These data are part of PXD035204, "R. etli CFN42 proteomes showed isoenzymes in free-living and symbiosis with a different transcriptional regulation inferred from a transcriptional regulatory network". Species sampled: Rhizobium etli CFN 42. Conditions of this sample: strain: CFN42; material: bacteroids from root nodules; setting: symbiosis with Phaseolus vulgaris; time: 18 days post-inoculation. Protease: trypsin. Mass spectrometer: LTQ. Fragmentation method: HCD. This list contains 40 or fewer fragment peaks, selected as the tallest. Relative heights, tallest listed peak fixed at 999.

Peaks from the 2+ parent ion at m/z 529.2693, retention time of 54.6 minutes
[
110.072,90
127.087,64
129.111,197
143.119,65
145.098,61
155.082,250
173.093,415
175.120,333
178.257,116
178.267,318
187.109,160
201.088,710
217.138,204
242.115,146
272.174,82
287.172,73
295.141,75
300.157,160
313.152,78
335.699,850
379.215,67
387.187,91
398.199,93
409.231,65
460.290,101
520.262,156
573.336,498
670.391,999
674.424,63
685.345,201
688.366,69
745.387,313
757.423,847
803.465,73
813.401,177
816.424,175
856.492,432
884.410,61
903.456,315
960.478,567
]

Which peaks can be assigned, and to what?
175.120 y1+, 573.336 y5+, 287.172 y5++, 688.366 y6+, 745.387 y7+, 816.424 y8+, 903.456 y9+, 960.478 y10+, 155.082 b2+, 242.115 b3+, 313.152 b4+, 295.141 b4-H2O+, 127.087 a2+, 520.262 p-H2O++

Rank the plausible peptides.
PGSAGDGLIDR (0.99)